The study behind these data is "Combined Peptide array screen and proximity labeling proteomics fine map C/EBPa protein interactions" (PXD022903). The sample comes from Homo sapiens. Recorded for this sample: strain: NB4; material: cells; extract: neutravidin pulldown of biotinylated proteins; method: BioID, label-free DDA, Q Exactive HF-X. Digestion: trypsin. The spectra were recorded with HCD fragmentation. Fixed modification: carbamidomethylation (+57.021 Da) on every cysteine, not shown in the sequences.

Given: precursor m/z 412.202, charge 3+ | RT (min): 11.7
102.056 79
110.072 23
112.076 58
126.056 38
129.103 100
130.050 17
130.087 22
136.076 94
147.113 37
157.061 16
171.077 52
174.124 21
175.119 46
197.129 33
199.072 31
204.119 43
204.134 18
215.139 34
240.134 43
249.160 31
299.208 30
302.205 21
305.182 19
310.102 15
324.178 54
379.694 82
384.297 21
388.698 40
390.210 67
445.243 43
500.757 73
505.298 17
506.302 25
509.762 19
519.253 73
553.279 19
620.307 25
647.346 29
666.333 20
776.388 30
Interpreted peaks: 175.119 [y1 +R]; 390.210 [y3 +SQ]; 519.253 [y4 +E]; 647.346 [y5 +K]; 324.178 [y5(2+)]; 776.388 [y6 +E]; 388.698 [y6(2+)]; 445.243 [y7(2+) +I]; 509.762 [y8(2+) +E]; 553.279 [y9(2+) +S]; 379.694 [y6-18(2+)]; 500.757 [y8-18(2+)]; 199.072 [b2-18]; 102.056 [a1]
Call: ESEIEKESQR
Conf.: 99%
Modifications: none
Molecular formula: C49H83N15O22
Theoretical neutral mass: 1233.5837 Da
Intensity explained: 44%
Backbone bonds with an ion: 8 of 9
Protein match: ESF1 homolog (ESF1, Q9H501)
Protein's organism: Homo sapiens
Neutral mass: 1233.584 Da
Stretches of unproven order: S8-Q9